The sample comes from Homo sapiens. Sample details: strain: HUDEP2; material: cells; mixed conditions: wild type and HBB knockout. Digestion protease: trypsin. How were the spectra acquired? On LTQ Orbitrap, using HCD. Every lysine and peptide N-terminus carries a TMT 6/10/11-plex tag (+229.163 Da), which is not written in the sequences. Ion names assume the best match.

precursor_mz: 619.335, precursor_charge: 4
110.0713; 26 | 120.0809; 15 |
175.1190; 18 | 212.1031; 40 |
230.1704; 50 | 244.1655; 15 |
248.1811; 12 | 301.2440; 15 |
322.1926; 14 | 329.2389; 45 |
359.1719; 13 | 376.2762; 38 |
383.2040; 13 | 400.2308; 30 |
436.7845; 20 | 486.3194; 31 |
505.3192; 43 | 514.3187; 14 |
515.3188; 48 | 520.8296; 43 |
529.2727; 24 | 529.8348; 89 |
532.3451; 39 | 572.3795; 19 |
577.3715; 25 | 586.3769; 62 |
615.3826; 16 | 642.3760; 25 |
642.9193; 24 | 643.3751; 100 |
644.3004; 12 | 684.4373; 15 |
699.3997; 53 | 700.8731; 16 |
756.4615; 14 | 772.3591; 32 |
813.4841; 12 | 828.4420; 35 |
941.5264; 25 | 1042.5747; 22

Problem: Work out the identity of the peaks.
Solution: 376.2762 [y(1)+ +K], 505.3192 [y(2)+ +E], 642.3760 [y(3)+ +H], 699.3997 [y(4)+ +G], 828.4420 [y(5)+ +E], 941.5264 [y(6)+ +L], 1042.5747 [y(7)+ +T], 700.8731 [y(10)++ +PNF], 329.2389 [b(1)+ +V], 515.3188 [b(2)+ +W], 643.3751 [b(3)+ +Q], 756.4615 [b(4)+ +L], 813.4841 [b(5)+ +G], 301.2440 [a(1)+], 615.3826 [a(3)+], 212.1031 [int PN], 359.1719 [int PNF], 110.0713 [imm H], 120.0809 [imm F], 230.1704 [cleaved tag]

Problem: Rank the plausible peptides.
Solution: VWQLGSSSPNFTLEGHEK (near certain, 99%)

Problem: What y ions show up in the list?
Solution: y1, y2, y3, y4, y5, y6, y7 and y10.

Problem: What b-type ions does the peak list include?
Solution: b1, b2, b3, b4 and b5.

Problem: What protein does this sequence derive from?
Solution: Coatomer subunit beta' (COPB2, P35606), residues 169 to 186.